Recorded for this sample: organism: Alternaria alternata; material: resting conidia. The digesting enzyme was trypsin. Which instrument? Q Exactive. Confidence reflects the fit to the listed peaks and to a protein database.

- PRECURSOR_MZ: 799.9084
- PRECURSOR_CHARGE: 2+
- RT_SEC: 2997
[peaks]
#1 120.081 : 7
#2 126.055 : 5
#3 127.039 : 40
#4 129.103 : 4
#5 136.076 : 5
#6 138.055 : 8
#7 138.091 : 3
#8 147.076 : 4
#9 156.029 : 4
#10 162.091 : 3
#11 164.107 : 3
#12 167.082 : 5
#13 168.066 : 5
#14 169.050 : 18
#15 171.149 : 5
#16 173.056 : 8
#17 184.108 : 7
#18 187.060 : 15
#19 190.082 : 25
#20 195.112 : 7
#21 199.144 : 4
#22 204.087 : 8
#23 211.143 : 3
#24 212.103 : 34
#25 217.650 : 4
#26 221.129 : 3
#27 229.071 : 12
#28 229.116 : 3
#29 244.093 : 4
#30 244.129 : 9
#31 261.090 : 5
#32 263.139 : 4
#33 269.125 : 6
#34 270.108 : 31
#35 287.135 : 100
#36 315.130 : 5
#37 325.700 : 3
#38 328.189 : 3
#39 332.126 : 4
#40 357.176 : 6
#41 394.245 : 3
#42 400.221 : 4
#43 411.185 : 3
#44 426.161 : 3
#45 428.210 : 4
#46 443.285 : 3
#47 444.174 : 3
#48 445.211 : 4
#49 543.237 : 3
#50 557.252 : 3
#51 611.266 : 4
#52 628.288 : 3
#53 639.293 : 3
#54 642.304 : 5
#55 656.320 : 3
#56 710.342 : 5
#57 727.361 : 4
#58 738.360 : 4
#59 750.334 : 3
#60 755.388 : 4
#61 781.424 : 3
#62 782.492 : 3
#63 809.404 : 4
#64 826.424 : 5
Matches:
- VVEANELAMEIIPNG, 99%
Formula: C69H115N17O24S; Monoisotopic mass: 1597.8022 Da; Error: +0.1 ppm; Bond coverage: 8 of 14; Protein match: UTP--glucose-1-phosphate uridylyltransferase (AA0117_g7352, A0A177DF97); Position in protein: 351-365; Precursor neutral mass: 1597.802 Da; Termini: one end was not made by the enzyme
Annotation: y2 (190.082), y3 (287.135), y4 (400.221), b2 (199.144), b3 (328.189), b6 (642.304), b7 (755.388), b8 (826.424), y2-NH3 (173.056), y3-H2O (269.125), y3-NH3 (270.108), b7-NH3 (738.360), b8-NH3 (809.404), a2 (171.149), EAN internal (315.130), AME internal (332.126), NEL internal (357.176), EANE internal (444.174), ELAM internal (445.211)